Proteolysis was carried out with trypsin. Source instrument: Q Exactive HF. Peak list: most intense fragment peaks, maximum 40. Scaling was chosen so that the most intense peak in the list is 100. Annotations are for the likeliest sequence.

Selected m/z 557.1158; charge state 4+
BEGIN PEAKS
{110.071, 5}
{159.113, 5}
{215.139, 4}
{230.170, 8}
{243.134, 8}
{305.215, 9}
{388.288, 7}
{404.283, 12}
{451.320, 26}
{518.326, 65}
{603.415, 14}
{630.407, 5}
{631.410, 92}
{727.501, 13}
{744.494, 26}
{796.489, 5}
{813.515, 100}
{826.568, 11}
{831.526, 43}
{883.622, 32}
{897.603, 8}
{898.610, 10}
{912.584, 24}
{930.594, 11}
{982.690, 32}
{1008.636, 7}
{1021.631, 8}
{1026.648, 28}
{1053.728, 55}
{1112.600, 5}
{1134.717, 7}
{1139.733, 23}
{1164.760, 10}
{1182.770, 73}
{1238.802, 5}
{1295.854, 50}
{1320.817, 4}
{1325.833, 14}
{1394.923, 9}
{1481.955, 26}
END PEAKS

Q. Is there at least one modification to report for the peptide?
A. Yes. Modification entry: a TMTpro tag on the N-terminus, a TMTpro tag on K11 and a TMTpro tag on K12.

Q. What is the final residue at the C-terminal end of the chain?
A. Lysine, symbol K.

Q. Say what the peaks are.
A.
215.139 → int(LE-CO)
243.134 → int(LE)
305.215 → cleaved tag
404.283 → b1+
451.320 → y1+
518.326 → b2+
603.415 → a3+
631.410 → b3+
744.494 → b4+
813.515 → b5-H2O+
831.526 → b5+
883.622 → y2+
912.584 → b6-H2O+
930.594 → b6+
982.690 → y3+
1026.648 → b7-NH3+
1053.728 → y4+
1164.760 → y5-H2O+
1182.770 → y5+
1295.854 → y6+
1394.923 → y7+
1481.955 → y8+

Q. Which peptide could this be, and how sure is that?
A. [TMTpro]-VNLLSVLEAVK[TMTpro]K[TMTpro] [99%]

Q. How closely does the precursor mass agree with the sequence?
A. The m/z should be 557.1158 in theory, so the error is 0.0 ppm.